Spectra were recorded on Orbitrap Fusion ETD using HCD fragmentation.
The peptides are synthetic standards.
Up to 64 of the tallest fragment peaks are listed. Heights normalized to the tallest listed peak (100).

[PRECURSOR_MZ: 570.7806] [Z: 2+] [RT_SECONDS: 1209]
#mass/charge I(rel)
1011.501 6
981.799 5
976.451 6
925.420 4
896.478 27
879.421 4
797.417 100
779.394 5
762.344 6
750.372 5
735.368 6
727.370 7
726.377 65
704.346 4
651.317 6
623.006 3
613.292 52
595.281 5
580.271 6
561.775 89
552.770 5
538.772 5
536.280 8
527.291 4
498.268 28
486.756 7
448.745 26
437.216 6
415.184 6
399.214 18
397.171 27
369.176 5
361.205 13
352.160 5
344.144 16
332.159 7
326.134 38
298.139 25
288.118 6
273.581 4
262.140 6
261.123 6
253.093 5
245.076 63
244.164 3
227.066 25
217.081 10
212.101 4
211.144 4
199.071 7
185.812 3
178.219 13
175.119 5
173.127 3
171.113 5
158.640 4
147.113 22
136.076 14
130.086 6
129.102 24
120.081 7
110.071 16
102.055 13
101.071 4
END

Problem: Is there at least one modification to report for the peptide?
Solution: No, none to report.

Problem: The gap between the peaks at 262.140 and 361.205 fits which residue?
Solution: The spacing comes out at 99.065. That corresponds to valine (V), residue mass 99.068.

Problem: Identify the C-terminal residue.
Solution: That is lysine (K).

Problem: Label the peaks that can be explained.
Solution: a1 102.055, imm H 110.071, y1-H2O 129.102, y1-NH3 130.086, y1 147.113, internal VA 171.113, a2 217.081, b2-H2O 227.066, b2 245.076, internal DH 253.093, y2 262.140, y5-H2O++ 298.139, b3-H2O 326.134, b3 344.144, internal DHV 352.160, y3 361.205, b4-H2O 397.171, y7++ 399.214, b4 415.184, internal ALDH 437.216, y8++ 448.745, y4 498.268, prec-H2O++ 561.775, y5-H2O 595.281, y5 613.292, y6 726.377, y6 M+1 727.370, b7-H2O 762.344, y7-H2O 779.394, y7 797.417, b8 879.421, y8 896.478, b9-H2O 976.451, y9 1011.501

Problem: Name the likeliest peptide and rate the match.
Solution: EDVALDHVDK, high

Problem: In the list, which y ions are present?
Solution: y1, y2, y3, y4, y5, y6, y7, y8 and y9.

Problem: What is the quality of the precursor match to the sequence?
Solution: Calculation gives m/z 570.7802, hence an error of +0.7 ppm.

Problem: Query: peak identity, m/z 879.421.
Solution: m/z 879.421 corresponds to b8, i.e. the first 8 residues (EDVALDHV), charge 1+.

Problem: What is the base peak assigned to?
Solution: m/z 797.417 is labelled y7, which refers to the last 7 residues (ALDHVDK), charge 1+.